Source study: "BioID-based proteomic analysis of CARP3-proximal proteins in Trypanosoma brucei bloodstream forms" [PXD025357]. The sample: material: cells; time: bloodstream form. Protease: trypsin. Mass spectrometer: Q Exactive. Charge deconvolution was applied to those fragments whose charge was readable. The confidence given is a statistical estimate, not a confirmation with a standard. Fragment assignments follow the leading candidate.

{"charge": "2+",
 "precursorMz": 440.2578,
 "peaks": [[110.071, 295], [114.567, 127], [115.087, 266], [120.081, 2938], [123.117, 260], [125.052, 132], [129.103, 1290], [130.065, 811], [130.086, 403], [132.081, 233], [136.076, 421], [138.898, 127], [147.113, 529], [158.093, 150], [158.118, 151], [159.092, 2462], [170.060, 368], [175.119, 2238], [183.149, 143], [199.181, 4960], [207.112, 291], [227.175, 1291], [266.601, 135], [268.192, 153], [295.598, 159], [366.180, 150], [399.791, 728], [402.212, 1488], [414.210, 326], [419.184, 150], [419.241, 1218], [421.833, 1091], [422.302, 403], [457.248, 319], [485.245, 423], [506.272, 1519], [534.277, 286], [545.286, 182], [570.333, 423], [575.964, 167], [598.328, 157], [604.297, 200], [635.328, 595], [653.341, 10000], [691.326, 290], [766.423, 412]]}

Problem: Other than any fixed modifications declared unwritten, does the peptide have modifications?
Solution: No, there is none to report.

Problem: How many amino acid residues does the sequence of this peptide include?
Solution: It has 7 residues.

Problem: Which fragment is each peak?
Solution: 175.12 (y(1)) | 419.24 (y(3)) | 506.27 (y(4)) | 653.34 (y(5)) | 766.42 (y(6)) | 227.18 (b(2)) | 158.09 (y(1)-NH3) | 402.21 (y(3)-NH3) | 635.33 (y(5)-H2O) | 199.18 (a(2)) | 120.08 (F immonium)

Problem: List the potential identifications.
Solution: LIFSPFR
Probability correct: 99%

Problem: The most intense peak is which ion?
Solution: m/z 653.341 is due to y(5), that is, the last 5 residues (FSPFR), charge 1+.

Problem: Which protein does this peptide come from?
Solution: Fatty acyl CoA synthetase 2 (Tb09.160.2780, Q38FB9), residues 424 to 430.

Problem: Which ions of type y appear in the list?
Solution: y1, y3, y4, y5 and y6.

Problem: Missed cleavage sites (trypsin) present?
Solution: There are none.